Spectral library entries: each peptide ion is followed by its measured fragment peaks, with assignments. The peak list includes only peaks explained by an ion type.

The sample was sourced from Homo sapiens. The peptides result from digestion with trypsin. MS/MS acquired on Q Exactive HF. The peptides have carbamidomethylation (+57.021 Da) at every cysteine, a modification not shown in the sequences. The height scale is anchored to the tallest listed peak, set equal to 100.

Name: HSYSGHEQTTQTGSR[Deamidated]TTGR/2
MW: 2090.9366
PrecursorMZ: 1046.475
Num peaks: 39
175.1187 16 y1+
207.0875 9 b2-H2O+
225.0982 74 b2+
232.1412 17 y2+
333.1877 21 y3+
370.1546 8 b3-H2O+
388.1625 36 b3+
434.2359 43 y4+
457.1814 13 b4-H2O+
475.1920 18 b4+
514.2073 8 b9++
532.2132 23 b5+
641.2775 14 a6+
651.2617 9 b6-H2O+
669.2737 41 b6+
735.3729 21 y7+
770.3172 8 a7+
798.3202 44 b7+
819.3945 9 y8-NH3+
836.4279 14 y8+
926.3746 23 b8+
934.4305 13 y17++
964.4748 14 y9+
968.9327 8 y18-H2O++
977.9467 17 y18++
1009.4133 12 b9-H2O+
1037.4668 42 prec-H2O++
1037.9641 100 prec-NH3++
1065.5294 11 y10+
1128.4601 10 b10+
1166.5736 25 y11+
1294.6279 31 y12+
1357.5857 10 b12+
1423.6749 26 y13+
1560.7538 16 y14+
1617.7665 19 y15+
1687.7711 11 y16-NH3+
1704.7882 23 y16+
1867.8417 12 y17+
Confidence in the match: probable

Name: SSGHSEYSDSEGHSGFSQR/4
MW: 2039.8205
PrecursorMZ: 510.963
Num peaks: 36
147.0765 26 a2+
157.0612 15 b2-H2O+
167.0930 27 internal GH-CO
175.0714 26 b2+
175.1189 45 y1+
189.0869 14 internal SE-CO
195.0880 50 internal GH
199.0712 13 internal SE-H2O
203.0665 19 internal SD
216.0987 9 internal SQ
217.0822 20 internal SE
225.0979 50 internal HS
264.1093 11 internal SGH-H2O
282.1197 18 internal SGH
369.1501 16 b4+
390.2109 21 y3+
409.7002 16 y7++
411.1625 11 internal GHSE
438.2116 12 y8++
456.1824 10 b5+
493.7258 12 y9-H2O++
546.2490 24 y10++
567.2158 20 b6-H2O+
585.2244 51 b6+
594.3018 46 y5+
594.7553 14 y11-H2O++
603.7591 12 y11++
638.2734 10 y12-H2O++
647.2796 25 y12++
663.3264 13 y6-H2O+
681.3318 100 y6+
720.3008 9 y13-NH3++
730.2826 10 b7-H2O+
748.2936 17 b7+
818.3854 18 y7+
875.4190 28 y8+
Confidence in the match: secure